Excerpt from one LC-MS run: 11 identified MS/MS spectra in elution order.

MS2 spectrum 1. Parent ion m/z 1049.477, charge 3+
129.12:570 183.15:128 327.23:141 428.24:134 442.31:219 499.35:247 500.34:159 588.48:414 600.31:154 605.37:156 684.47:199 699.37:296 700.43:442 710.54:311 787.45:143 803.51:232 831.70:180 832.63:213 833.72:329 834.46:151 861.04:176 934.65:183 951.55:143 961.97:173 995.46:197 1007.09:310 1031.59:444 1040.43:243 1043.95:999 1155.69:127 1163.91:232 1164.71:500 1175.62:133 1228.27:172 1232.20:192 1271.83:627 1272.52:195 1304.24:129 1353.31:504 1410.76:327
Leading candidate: KVVDYSQFQESDDADEDYGRDSGPPAKK
Confidence: 90%
Mods: none | Source protein: Nuclear ubiquitous casein and cyclin-dependent kinase substrate 1 (Nucks1, Q80XU3) | Location: 9-36 | Precursor neutral mass: 3145.409 Da
Peak labels:
129.12	y1-H2O
327.23	b3
442.31	b4
588.48	y11²⁺
605.37	b5
684.47	y7
710.54	y13²⁺
803.51	y15²⁺
861.04	y16²⁺
934.65	b25³⁺
961.97	y18²⁺
1007.09	y27³⁺
1163.91	y21²⁺
1175.62	y11
1228.27	y22²⁺
1232.20	b21²⁺
1271.83	y23²⁺
1272.52	y12-H2O
1304.24	b23²⁺
1353.31	y24²⁺
1410.76	y25²⁺

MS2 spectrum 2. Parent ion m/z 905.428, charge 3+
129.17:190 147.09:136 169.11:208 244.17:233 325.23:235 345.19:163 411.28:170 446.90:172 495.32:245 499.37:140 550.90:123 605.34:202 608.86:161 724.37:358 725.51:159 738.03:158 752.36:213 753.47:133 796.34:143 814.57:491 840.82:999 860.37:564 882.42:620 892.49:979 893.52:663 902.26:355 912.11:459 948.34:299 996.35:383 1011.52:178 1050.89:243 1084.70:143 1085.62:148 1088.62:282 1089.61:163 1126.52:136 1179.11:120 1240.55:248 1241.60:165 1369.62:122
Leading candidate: SPGRAPGTPAPVQEENDSTAFMETPK
Confidence: 99%
Mods: none | Source protein: Proliferation marker protein Ki-67 (Mki67, E9PVX6) | Precursor neutral mass: 2713.262 Da
Peak labels:
129.17	y1-H2O
147.09	y1
244.17	y2
345.19	y3
411.28	b9²⁺
446.90	b10²⁺
495.32	b11²⁺
605.34	y5
608.86	b13²⁺
724.37	b8
725.51	b8 13C
738.03	b15²⁺
752.36	y6
753.47	y6 13C
892.49	b10
893.52	b10 13C
912.11	y16²⁺
996.35	y18²⁺
1011.52	y9
1088.62	b12
1089.61	b12 13C
1126.52	y10
1240.55	y11
1241.60	y11 13C
1369.62	y12

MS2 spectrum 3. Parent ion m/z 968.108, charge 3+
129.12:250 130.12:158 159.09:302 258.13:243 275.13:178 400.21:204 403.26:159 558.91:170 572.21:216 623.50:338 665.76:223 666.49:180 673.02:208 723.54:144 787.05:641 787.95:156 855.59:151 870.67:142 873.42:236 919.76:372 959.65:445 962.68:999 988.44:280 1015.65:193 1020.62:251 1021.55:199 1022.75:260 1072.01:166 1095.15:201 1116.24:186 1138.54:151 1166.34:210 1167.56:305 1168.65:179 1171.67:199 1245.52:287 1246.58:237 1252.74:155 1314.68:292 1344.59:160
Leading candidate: GRADGDWDDQEVLDYFSDKESAKQK
Confidence: 99%
Mods: none | Source protein: Bcl-2-associated transcription factor 1 (Bclaf1, Q8K019) | Location: 367-391 | Precursor neutral mass: 2901.302 Da
Peak labels:
129.12	y1-H2O
159.09	imm W
258.13	y2-NH3
275.13	y2
400.21	b4
403.26	y3
558.91	b10²⁺
572.21	b6
623.50	b11²⁺
673.02	b12²⁺
723.54	y12²⁺
787.05	b14²⁺
873.42	b8
919.76	b24³⁺
988.44	b9
1015.65	y17²⁺
1020.62	y9
1021.55	y9 13C
1166.34	y19²⁺
1167.56	y10
1168.65	y10 13C
1171.67	b20²⁺
1245.52	b11
1246.58	b11 13C
1314.68	b23²⁺
1344.59	b12

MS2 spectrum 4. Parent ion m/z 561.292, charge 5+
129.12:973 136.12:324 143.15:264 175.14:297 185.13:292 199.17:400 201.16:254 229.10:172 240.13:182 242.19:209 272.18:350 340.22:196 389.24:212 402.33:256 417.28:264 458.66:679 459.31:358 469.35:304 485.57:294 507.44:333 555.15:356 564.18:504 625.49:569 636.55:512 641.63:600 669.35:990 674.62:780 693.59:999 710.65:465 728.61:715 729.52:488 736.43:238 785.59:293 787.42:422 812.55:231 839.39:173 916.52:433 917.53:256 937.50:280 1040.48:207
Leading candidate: EHRGHSVLPLEEAVEGFKEQIQNR
Confidence: 90%
Mods: none | Source protein: Zinc finger protein RFP (Trim27, Q62158) | Location: 123-146 | Precursor neutral mass: 2801.424 Da
Peak labels:
175.14	y1
402.33	b7²⁺
417.28	y3
458.66	b8²⁺ or y7²⁺
507.44	b9²⁺
564.18	b10²⁺
674.62	y11²⁺
728.61	b13²⁺
787.42	y6
839.39	y14²⁺
916.52	b8
917.53	b8 13C

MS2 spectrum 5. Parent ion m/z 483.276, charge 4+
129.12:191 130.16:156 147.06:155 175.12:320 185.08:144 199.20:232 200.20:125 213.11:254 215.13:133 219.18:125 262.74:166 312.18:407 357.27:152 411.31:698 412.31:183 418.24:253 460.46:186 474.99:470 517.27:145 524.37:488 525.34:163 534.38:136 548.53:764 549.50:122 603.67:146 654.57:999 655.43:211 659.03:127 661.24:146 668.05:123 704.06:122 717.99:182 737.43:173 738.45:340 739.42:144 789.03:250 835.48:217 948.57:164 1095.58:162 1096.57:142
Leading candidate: HWIRLEIFPDVLVHR
Confidence: 99%
Mods: none | Precursor neutral mass: 1929.075 Da
Peak labels:
175.12	y1
219.18	b3²⁺
262.74	y4²⁺
312.18	y2
411.31	y3
412.31	y3 13C
418.24	y7²⁺ or b6²⁺
474.99	b7²⁺
524.37	y4
525.34	y4 13C
548.53	y9²⁺ or b8²⁺
654.57	b10²⁺
704.06	b11²⁺
738.45	y6
739.42	y6 13C
835.48	b6 or y7
948.57	b7
1095.58	b8 or y9

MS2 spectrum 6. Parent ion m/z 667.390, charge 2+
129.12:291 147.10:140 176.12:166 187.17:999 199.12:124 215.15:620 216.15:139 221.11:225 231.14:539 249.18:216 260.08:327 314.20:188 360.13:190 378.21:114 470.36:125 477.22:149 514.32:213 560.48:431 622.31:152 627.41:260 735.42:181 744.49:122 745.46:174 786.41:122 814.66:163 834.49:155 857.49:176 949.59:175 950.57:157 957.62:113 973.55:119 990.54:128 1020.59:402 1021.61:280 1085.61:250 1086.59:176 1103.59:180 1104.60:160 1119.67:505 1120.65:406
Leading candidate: TIVADVLAKFEK
Confidence: 99%
Mods: none | Source protein: Unconventional myosin-X (Myo10, F8VQB6) | Location: 1763-1774 | Precursor neutral mass: 1332.765 Da
Peak labels:
129.12	y1-H2O
147.10	y1
187.17	a2
215.15	b2
314.20	b3
560.48	y10²⁺
622.31	y5
735.42	y6
834.49	y7
949.59	y8
1020.59	y9
1021.61	y9 13C
1119.67	y10
1120.65	y10 13C

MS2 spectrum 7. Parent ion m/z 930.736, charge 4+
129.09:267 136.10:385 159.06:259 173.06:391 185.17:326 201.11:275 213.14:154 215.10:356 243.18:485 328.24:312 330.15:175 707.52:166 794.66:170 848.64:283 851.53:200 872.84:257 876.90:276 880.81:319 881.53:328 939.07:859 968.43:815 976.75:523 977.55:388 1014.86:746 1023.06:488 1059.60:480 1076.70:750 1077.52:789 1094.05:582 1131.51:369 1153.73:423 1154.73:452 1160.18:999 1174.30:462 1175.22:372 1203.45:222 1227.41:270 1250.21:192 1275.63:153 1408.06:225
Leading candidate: VIDLSQYSPTYFGPEHAQVLSGHLLHSSLPGLTR
Confidence: 90%
Mods: none | Source protein: DmX-like protein 1 (Dmxl1, Q6PNC0) | Location: 1468-1501 | Precursor neutral mass: 3718.915 Da
Peak labels:
136.10	imm Y
185.17	a2
213.14	b2
328.24	b3
794.66	y15²⁺
872.84	y24³⁺
880.81	b24³⁺
939.07	y26³⁺
1076.70	y20²⁺
1094.05	y30³⁺
1153.73	y22²⁺
1227.41	y23²⁺
1408.06	y26²⁺

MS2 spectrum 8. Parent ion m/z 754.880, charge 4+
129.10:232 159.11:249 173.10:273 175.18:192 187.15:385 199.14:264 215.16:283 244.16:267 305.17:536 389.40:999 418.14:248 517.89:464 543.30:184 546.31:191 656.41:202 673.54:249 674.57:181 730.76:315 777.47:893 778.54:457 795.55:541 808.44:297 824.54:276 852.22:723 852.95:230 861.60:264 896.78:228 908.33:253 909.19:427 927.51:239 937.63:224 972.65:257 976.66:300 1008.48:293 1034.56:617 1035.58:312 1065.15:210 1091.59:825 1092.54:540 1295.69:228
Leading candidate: TAAWLLTMNAQLLEDEGLGPDPPHRDR
Confidence: 99%
Mods: none | Source protein: Disabled homolog 2-interacting protein (Dab2ip, Q3UHC7) | Location: 1002-1028 | Precursor neutral mass: 3015.491 Da
Peak labels:
159.11	imm W
173.10	b2
175.18	y1
244.16	b3
389.40	y6²⁺
543.30	b5
656.41	b6
673.54	y12²⁺
730.76	y13²⁺
777.47	y6
778.54	y6 13C
795.55	y14²⁺
852.22	y15²⁺
908.33	y16²⁺
972.65	y17²⁺ or y26³⁺
1008.48	y18²⁺
1065.15	y19²⁺

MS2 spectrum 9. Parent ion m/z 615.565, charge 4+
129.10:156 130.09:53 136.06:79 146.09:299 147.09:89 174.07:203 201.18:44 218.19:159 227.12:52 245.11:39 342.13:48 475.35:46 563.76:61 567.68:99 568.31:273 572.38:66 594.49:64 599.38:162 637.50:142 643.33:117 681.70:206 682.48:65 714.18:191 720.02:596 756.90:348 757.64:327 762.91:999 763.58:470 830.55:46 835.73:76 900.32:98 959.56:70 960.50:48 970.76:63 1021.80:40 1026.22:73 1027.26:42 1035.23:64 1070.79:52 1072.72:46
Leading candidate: [Acetyl]-MEDDQELERKAIEELLKEAK
Confidence: 99%
Mods: acetylation on the N-terminus | Source protein: Polymerase (RNA) I polypeptide D (Polr1d, Q9D1M1) | Location: 1-20 | Precursor neutral mass: 2458.231 Da
Peak labels:
129.10	y1-H2O
146.09	a1
174.07	b1
201.18	y2-NH3
218.19	y2
475.35	y4
572.38	y10²⁺
643.33	y16³⁺ or b5-H2O
681.70	y17³⁺
720.02	y18³⁺
756.90	y19-H2O³⁺
762.91	y19³⁺
830.55	y7
835.73	y14²⁺
900.32	y15²⁺
959.56	y8
960.50	y8 13C
1021.80	y17²⁺
1072.72	y9

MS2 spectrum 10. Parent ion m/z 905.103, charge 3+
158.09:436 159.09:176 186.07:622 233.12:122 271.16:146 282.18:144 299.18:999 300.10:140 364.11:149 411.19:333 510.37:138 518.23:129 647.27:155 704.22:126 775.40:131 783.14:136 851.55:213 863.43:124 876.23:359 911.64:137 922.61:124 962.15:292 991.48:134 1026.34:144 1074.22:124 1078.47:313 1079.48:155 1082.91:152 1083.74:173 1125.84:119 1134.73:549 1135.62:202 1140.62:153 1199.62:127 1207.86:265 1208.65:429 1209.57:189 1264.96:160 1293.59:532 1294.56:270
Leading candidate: NALFCLETAWASISQSQESHVYTK
Confidence: 99%
Mods: none | Source protein: Pregnancy zone protein (Pzp, Q61838) | Location: 1136-1159 | Precursor neutral mass: 2712.287 Da
Peak labels:
158.09	a2
159.09	imm W
186.07	b2
271.16	a3
282.18	b3-NH3
299.18	b3
411.19	y3
510.37	y4
647.27	y5
704.22	y12²⁺
783.14	y14²⁺
863.43	y7
876.23	y15²⁺
911.64	y16²⁺
962.15	y17²⁺
991.48	y8
1026.34	y18²⁺
1074.22	y19-H2O²⁺
1078.47	y9
1079.48	y9 13C
1082.91	y19²⁺
1134.73	y20²⁺
1207.86	y21²⁺
1264.96	y22²⁺
1293.59	y11
1294.56	y11 13C

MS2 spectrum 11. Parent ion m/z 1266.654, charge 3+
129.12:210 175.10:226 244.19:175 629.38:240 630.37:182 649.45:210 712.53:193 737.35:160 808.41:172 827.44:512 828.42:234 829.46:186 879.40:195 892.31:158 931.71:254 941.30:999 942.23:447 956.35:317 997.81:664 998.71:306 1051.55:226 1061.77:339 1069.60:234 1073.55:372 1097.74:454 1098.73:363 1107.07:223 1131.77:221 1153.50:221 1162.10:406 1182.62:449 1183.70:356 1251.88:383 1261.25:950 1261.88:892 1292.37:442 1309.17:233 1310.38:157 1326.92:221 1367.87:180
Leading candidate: NLQRAEDELLDLQDKVIQAEGSDSSTLAEIEVLR
Confidence: 90%
Mods: none | Source protein: Leucine zipper protein 1 (Luzp1, Q8R4U7) | Location: 36-69 | Precursor neutral mass: 3796.940 Da
Peak labels:
175.10	y1
629.38	y5
649.45	b11²⁺
712.53	b6
827.44	b7 or b14²⁺
941.30	b16²⁺
956.35	b8
997.81	b17²⁺
1061.77	b18²⁺
1069.60	b9
1073.55	y20²⁺
1162.10	b20²⁺
1182.62	b10
1183.70	b10 13C

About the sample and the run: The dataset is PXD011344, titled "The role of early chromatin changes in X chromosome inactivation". Material from Mus musculus was analysed. Nuclear extracts, anti-FLAG M2 magnetic bead IP, on-bead trypsin/LysC digestion, C18 StageTip desalting; nano-LC on 50 cm C18 column, 100 min gradient, Orbitrap Fusion with HCD fragmentation and ion trap MS2; label-free quantification. Sample conditions: strain: TX1072 female embryonic stem cell line or derived clone; material: embryonic stem cell nuclear extract; extract: anti-FLAG immunoprecipitation, on-bead digest. Digest: trypsin. Precursors were fragmented using HCD; instrument: Orbitrap Fusion. Fragments were measured at unit resolution, so match them within 0.5 m/z.